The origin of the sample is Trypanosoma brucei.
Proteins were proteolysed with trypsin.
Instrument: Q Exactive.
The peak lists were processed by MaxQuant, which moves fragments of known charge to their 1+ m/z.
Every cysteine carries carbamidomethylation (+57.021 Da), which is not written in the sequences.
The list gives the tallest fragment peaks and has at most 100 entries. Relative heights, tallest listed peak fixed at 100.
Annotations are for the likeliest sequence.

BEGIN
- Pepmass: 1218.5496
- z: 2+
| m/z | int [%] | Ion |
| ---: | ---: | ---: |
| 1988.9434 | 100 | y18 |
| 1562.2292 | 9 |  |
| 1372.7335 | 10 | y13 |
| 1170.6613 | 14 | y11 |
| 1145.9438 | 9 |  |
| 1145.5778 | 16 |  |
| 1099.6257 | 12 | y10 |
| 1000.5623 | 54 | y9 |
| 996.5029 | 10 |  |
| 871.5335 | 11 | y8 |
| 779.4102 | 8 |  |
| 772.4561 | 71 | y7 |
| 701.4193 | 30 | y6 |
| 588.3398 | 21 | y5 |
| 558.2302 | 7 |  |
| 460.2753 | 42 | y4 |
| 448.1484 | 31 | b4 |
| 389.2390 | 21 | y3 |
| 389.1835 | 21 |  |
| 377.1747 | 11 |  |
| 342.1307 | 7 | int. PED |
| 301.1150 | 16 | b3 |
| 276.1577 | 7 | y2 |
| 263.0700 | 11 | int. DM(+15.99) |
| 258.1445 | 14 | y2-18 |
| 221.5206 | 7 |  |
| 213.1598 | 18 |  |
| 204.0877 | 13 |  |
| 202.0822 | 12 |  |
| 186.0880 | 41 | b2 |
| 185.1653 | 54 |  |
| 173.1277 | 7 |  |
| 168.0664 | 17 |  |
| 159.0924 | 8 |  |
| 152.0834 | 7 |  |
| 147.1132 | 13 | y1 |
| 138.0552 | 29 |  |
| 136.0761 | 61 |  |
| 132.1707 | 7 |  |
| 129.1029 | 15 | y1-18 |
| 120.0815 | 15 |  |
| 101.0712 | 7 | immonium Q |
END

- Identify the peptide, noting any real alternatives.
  {"NADM(+15.99)PEDM(+15.99)QSDAVEVALQALEK": 0.99}

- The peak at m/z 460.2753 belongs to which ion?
  It is y4 at m/z 460.2753: the last 4 residues (ALEK), charge 1+.

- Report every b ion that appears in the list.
  b2, b3 and b4.

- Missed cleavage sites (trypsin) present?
  Count: 0.

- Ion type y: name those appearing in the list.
  y1, y2, y3, y4, y5, y6, y7, y8, y9, y10, y11, y13 and y18.